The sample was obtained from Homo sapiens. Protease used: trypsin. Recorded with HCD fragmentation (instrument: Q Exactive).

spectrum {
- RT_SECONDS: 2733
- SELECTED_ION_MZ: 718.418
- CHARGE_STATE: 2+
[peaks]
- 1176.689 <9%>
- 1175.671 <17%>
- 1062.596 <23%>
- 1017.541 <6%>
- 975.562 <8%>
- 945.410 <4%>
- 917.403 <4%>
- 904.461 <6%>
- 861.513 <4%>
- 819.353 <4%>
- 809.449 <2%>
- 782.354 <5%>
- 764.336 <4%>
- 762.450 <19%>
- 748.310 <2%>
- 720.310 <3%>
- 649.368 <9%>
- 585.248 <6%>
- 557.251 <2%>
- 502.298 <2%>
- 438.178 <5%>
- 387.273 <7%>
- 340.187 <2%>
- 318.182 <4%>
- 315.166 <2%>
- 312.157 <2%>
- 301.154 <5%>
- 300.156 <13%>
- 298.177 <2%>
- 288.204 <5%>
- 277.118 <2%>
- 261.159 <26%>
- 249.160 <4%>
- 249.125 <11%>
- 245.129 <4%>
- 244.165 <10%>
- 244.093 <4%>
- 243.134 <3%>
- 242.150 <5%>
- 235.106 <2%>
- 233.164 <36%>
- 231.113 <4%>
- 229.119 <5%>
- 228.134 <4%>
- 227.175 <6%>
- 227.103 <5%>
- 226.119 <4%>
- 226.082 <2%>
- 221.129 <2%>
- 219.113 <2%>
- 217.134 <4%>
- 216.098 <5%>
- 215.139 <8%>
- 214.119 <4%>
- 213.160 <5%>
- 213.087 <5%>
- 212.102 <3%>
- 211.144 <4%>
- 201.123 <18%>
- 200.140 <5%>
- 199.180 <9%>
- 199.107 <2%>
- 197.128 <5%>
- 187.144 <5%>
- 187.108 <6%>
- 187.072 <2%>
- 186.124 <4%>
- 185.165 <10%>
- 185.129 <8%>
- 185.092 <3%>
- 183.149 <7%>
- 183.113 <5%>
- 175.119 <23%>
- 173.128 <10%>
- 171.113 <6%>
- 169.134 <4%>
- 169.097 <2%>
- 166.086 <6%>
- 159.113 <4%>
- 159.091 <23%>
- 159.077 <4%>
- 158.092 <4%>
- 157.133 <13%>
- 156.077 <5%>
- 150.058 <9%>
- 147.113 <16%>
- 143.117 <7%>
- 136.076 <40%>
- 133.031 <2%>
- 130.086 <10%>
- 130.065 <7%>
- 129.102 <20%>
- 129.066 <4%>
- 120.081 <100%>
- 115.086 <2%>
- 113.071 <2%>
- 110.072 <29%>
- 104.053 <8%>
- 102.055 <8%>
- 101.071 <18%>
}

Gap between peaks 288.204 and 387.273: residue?
With a residue mass of 99.068, valine (V) matches the gap of 99.069.

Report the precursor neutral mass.
(m/z − 1.00728) × 2 = 1434.821 Da.

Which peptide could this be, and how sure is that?
* FLLSNVLFDVLR, probability 0.99

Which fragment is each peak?
imm. F = 120.08, a2+ = 233.16, b2+ = 261.16, y1+ = 175.12, y9+ = 1062.60, y6+ = 762.45, y10+ = 1175.67, y5+ = 649.37, y8+ = 975.56, y3+ = 387.27, y2+ = 288.20, y7+ = 861.51, y1-NH3+ = 158.09, internal-LSN = 315.17, y4+ = 502.30

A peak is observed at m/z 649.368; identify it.
Ion: y5+. m/z: 649.368. Corresponds to the last 5 residues (FDVLR), charge 1+.

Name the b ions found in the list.
b2.

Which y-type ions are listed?
y1, y2, y3, y4, y5, y6, y7, y8, y9 and y10.

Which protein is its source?
E3 ubiquitin-protein ligase RNF123 (RNF123, Q5XPI4), residues 420 to 431.